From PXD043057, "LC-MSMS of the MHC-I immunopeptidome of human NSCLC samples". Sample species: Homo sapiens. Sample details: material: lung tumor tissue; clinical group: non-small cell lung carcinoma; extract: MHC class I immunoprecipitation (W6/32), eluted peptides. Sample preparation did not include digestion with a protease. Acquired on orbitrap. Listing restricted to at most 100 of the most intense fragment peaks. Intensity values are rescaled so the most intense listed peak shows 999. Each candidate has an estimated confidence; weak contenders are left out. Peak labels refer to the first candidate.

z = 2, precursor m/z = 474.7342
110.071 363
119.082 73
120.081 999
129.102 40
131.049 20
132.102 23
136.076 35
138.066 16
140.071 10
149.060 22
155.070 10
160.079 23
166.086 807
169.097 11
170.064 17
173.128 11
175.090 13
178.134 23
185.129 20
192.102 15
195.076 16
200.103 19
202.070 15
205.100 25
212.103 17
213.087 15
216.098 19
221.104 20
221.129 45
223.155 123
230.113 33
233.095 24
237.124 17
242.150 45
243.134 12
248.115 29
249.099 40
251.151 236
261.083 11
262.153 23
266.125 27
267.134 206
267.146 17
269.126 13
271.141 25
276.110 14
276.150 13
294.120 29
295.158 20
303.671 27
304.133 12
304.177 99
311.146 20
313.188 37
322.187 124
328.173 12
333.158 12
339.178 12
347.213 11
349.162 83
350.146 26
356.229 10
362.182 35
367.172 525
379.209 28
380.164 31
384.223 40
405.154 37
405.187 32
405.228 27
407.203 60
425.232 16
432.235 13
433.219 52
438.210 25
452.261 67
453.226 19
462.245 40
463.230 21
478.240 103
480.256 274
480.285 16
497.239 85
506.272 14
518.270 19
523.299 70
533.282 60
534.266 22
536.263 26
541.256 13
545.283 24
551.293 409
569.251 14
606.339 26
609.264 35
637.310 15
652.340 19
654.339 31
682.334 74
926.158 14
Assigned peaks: y1 at 166.09; y2 at 267.13; b2 at 230.11; b3 at 367.17; b4 at 480.26; b5 at 551.29; b5 2+ at 276.15; b6 at 682.33; y3-H2O at 380.16; b2-H2O at 212.10; b2-NH3 at 213.09; b3-H2O at 349.16; b3-NH3 at 350.15; b4-H2O at 462.25; b4-NH3 at 463.23; b5-H2O at 533.28; b5-NH3 at 534.27; b5-H2O 2+ at 267.15; b6-NH3 2+ at 333.16; a3 at 339.18; a4 at 452.26; a5 at 523.30; a6 at 654.34; internal LA at 185.13; internal MT-CO at 205.10; internal HL-CO at 223.16; internal MT at 233.10; internal HL at 251.15; internal QH at 266.13; internal AMT at 304.13; internal HLA at 322.19; internal QHL at 379.21; internal HLAM at 453.23; imm H at 110.07; imm F at 120.08
Hits:
1. TQHLAMTF (confidence 99%)
Monoisotopic mass: 947.4535 Da | Mass error: +0.4 ppm | Share of listed intensity explained: 74% | Protein match: Importin-7 (IPO7, O95373) | Position in protein: 581-588 | Taxon: Homo sapiens | Observed mass: 947.454 Da | Residues whose order the peaks leave open: T1-Q2